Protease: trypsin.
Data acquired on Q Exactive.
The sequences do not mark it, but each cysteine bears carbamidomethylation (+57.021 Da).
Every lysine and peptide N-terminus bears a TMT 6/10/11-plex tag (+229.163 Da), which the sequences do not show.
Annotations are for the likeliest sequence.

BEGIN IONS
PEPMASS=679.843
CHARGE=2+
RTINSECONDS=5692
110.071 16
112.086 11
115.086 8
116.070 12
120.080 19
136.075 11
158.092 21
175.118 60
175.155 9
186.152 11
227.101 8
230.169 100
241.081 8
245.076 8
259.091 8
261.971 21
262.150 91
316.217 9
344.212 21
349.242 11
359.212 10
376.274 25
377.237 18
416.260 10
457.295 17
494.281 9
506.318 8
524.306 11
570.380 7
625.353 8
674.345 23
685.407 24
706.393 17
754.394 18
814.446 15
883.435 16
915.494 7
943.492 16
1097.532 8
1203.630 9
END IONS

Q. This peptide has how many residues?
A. It contains 9 residues.

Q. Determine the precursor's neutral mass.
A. 1357.671 Da, found by subtracting 1.00728 from the m/z and multiplying the difference by 2.

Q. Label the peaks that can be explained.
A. 175.118: y1, 262.150: y2, 377.237: b1, 524.306: b2, 625.353: b3, 754.394: b4, 883.435: b5, 1097.532: b7, 158.092: y1-NH3, 349.242: a1, 112.086: Imm-R-NH3, 120.080: Imm-F, 230.169: whole tag

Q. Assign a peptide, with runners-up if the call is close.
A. FFTEEVDSR
P(correct): 0.99

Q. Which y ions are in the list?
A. y1 and y2.

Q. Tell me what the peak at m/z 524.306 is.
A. m/z 524.306 is assigned as b2, that is, the first 2 residues (FF), charge 1+.

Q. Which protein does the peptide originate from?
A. Complex I assembly factor ACAD9, mitochondrial (ACAD9, Q9H845), residues 77 to 85.

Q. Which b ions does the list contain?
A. b1, b2, b3, b4, b5 and b7.